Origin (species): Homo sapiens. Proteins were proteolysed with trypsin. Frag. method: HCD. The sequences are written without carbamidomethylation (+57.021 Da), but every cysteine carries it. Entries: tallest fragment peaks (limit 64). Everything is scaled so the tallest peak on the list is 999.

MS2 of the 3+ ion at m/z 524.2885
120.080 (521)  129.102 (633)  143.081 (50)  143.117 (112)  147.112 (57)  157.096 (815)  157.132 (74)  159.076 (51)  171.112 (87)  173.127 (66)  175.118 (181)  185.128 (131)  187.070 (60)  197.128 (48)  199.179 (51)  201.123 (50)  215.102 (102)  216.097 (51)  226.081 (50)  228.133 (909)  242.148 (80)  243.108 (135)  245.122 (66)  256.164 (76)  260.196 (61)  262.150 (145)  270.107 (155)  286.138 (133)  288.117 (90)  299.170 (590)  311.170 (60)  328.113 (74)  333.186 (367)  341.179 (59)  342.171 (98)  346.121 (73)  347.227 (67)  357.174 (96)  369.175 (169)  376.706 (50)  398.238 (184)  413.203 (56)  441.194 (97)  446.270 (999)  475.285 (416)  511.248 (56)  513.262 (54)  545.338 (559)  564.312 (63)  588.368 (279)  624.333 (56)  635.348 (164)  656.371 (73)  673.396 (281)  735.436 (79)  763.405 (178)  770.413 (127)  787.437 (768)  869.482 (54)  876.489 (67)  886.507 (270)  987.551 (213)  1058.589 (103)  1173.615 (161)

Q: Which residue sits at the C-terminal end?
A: Arginine (R).

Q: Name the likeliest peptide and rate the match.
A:
#1 (+43.01)-LAAVDATVNQVLASR, very high, 99%

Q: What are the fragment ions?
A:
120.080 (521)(?)  129.102 (633)(a1)  143.081 (50)(int(AA))  143.117 (112)(int(AV-CO))  147.112 (57)(?)  157.096 (815)(b1)  157.132 (74)(int(LA-CO))  159.076 (51)(int(AS))  171.112 (87)(int(AV))  173.127 (66)(int(TV-CO))  175.118 (181)(y1)  185.128 (131)(int(LA))  187.070 (60)(int(DA))  197.128 (48)(?)  199.179 (51)(?)  201.123 (50)(int(TV))  215.102 (102)(int(VD))  216.097 (51)(?)  226.081 (50)(?)  228.133 (909)(b2)  242.148 (80)(int(AAV))  243.108 (135)(int(NQ))  245.122 (66)(y2-NH3)  256.164 (76)(?)  260.196 (61)(?)  262.150 (145)(y2)  270.107 (155)(int(DAT-H2O))  286.138 (133)(int(AVD))  288.117 (90)(int(DAT))  299.170 (590)(b3)  311.170 (60)(?)  328.113 (74)(?)  333.186 (367)(y3)  341.179 (59)(?)  342.171 (98)(?)  346.121 (73)(?)  347.227 (67)(?)  357.174 (96)(int(AAVD))  369.175 (169)(?)  376.706 (50)(?)  398.238 (184)(b4)  413.203 (56)(?)  441.194 (97)(?)  446.270 (999)(y4)  475.285 (416)(?)  511.248 (56)(?)  513.262 (54)(b5)  545.338 (559)(y5)  564.312 (63)(?)  588.368 (279)(?)  624.333 (56)(?)  635.348 (164)(?)  656.371 (73)(y6-NH3)  673.396 (281)(y6)  735.436 (79)(?)  763.405 (178)(?)  770.413 (127)(y7-NH3)  787.437 (768)(y7)  869.482 (54)(y8-NH3)  876.489 (67)(?)  886.507 (270)(y8)  987.551 (213)(y9)  1058.589 (103)(y10)  1173.615 (161)(y11)

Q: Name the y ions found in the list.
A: y1, y2, y3, y4, y5, y6, y7, y8, y9, y10 and y11.

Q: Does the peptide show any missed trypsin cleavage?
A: None present.

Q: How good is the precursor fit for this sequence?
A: A theoretical m/z of 524.2898 puts the error at -2.4 ppm.